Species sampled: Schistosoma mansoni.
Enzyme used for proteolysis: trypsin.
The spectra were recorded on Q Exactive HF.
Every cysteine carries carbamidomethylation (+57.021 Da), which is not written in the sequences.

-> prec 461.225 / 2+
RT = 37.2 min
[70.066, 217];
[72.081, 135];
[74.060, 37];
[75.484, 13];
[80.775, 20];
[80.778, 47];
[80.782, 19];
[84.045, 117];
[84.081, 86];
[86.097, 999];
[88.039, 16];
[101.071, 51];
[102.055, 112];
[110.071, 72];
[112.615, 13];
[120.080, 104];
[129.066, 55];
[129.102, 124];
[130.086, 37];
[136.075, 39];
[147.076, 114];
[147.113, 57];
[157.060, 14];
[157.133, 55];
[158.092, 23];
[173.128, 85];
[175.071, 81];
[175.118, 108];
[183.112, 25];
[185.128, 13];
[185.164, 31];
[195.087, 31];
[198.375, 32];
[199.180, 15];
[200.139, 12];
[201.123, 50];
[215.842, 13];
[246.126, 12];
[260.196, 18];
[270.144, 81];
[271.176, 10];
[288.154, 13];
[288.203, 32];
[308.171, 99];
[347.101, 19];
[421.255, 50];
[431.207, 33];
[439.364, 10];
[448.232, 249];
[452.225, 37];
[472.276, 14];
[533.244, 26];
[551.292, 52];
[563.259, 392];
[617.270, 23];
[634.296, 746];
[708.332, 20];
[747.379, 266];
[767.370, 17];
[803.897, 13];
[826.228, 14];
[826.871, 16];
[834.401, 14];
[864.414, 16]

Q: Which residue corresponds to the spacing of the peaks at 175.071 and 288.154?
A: The gap amounts to 113.083; the matching residue is leucine or isoleucine (L/I) at residue mass 113.084.

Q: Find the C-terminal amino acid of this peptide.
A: Arginine, symbol R.

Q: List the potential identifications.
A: SSLADCLR
Match confidence: 99%

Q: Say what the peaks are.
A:
mz,ion
86.10,imm. L/I
88.04,imm. D
147.08,a2+
157.06,b2-H2O+
157.13,int(LA-CO)
158.09,y1-NH3+
173.13,int(SL-CO)
175.07,b2+
175.12,y1+
183.11,int(SL-H2O)
185.13,int(LA)
201.12,int(SL)
270.14,b3-H2O+
271.18,y2-NH3+
288.15,b3+
288.20,y2+
347.10,int(ADC)
431.21,y3-NH3+
448.23,y3+
563.26,y4+
617.27,y5-NH3+
634.30,y5+
747.38,y6+
Probably co-isolated: GHLIPPSEVNYR (3+), giving b2+ 195.09, b3+ 308.17, b4+ 421.26, y3+ 452.23, y4+ 551.29, y6+ 767.37, y7+ 864.41